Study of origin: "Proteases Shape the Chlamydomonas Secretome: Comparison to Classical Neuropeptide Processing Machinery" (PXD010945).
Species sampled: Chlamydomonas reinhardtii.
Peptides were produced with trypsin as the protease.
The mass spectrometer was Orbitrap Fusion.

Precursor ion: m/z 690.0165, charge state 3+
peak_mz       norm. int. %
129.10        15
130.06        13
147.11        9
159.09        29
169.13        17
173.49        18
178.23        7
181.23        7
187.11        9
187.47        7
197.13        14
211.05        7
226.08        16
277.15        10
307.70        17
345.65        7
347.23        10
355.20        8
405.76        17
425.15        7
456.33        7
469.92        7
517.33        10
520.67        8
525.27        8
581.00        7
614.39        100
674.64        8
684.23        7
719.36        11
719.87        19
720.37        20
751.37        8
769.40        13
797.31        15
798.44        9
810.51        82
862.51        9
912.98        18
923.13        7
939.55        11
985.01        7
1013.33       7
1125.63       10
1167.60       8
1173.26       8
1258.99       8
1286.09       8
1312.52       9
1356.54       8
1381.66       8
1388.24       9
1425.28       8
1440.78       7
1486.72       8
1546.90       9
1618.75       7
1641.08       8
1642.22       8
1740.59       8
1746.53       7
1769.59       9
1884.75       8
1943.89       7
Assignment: ENNDDNLKWEPVPVASLK [99%]
Mods: none
Elemental formula: C91H142N24O31
Monoisotopic mass: 2067.0273 Da
Precursor mass error: +0.2 ppm
Intensity explained: 51%
Source protein: RCC1-like domain-containing protein (CHLRE_12g498450v5, A8JGJ7)
Position in protein: 366-383
Protein's organism: Chlamydomonas reinhardtii
Measured neutral mass: 2067.028 Da
Order not fixed by the main ion series: E1-N2, N3-D4, D5-K8, P11-V12, V14-A15, S16-L17
Ions assigned: y(1)-H2O 129.10 | y(1) 147.11 | immonium W 159.09 | PV-CO internal 169.13 | PV internal 197.13 | b(2)-H2O 226.08 | y(6)^2+ 307.70 | y(3) 347.23 | PVAS internal 355.20 | y(8)^2+ 405.76 | y(5) 517.33 | y(6) 614.39 | b(6)-H2O 684.23 | b(7)-H2O 797.31 | y(14)^2+ 798.44 | y(8) 810.51 | y(16)^2+ 912.98 | y(9) 939.55 | y(10) 1125.63